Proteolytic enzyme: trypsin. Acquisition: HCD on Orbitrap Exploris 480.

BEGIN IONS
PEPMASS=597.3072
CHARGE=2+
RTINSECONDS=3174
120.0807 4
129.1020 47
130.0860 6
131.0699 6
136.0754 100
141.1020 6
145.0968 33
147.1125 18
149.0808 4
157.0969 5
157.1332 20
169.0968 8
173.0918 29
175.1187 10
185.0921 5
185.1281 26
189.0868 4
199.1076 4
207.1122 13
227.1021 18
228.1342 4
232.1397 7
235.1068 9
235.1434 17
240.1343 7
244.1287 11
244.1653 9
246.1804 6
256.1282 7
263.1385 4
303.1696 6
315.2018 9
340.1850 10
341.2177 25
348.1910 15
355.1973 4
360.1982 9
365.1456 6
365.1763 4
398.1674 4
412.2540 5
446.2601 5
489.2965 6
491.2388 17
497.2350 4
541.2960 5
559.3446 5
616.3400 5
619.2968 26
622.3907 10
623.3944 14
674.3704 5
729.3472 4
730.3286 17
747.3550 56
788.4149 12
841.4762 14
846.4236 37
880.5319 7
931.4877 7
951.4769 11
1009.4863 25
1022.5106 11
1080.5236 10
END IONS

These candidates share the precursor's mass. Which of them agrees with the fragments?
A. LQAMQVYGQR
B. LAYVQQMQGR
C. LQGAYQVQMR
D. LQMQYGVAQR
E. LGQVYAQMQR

Choose B, LAYVQQMQGR. How many b and y ions does each candidate match? 3 for A, 11 for B, 2 for C, 2 for D and 2 for E.

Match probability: 0.99
Ions assigned: 136.0754 immonium Y, 157.1332 a2, 175.1187 y1, 185.1281 b2, 207.1122 AY-CO internal, 228.1342 VQ internal, 232.1397 y2, 235.1068 AY internal, 235.1434 YV-CO internal, 263.1385 YV internal, 348.1910 b3, 360.1982 y3, 491.2388 y4, 619.2968 y5, 730.3286 y6-NH3, 747.3550 y6, 846.4236 y7, 1009.4863 y8, 1080.5236 y9